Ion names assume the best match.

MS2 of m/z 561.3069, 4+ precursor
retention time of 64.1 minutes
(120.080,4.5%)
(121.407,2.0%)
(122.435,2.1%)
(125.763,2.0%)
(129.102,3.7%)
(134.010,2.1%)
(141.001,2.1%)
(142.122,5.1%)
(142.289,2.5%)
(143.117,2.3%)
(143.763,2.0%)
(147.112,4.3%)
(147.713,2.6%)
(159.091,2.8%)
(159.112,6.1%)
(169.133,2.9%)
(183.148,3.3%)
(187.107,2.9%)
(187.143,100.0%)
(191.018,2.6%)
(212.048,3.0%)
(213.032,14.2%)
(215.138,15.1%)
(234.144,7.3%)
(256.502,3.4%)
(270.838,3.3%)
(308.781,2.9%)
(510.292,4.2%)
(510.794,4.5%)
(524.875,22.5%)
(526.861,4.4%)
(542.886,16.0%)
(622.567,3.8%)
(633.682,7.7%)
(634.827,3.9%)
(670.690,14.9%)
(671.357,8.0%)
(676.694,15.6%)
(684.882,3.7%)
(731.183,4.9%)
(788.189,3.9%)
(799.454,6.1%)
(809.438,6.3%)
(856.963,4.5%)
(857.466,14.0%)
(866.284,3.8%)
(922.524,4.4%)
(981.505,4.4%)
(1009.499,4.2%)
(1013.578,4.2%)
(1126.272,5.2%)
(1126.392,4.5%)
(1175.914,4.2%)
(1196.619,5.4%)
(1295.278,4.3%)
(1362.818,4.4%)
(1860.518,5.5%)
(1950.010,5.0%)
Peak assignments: 129.102 is y1-H2O, 147.112 is y1, 159.112 is internal-SV-CO, 187.107 is internal-SV, 187.143 is a2, 215.138 is b2, 234.144 is y2, 510.292 is y9²⁺, 510.794 is y9²⁺ 13C, 633.682 is y17³⁺, 676.694 is y18³⁺, 799.454 is y14²⁺, 809.438 is y7, 856.963 is y15²⁺, 922.524 is y8
Top candidate: TIESVDAITRHPLYAELVSK
How sure: 90%
Modified residues: none | Chemical formula: C100H164N26O32 | Monoisotopic mass: 2241.2005 Da | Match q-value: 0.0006 | Source protein: DUF485 domain-containing protein (THSYN_27865, A0A2K8UFU1) | Residues: 2-21 | Protein's organism: Candidatus Thiodictyon | Measured neutral mass: 2241.198 Da | Stretches of unproven order: T1-I2, S4-V5, A7-H11, Y14-V18

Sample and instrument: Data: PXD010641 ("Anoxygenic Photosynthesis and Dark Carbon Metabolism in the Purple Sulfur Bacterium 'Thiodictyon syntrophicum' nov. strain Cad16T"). Species of origin: Candidatus Thiodictyon syntrophicum str. Cad16. Peptides were generated by digestion with trypsin. Acquired on Q Exactive with HCD.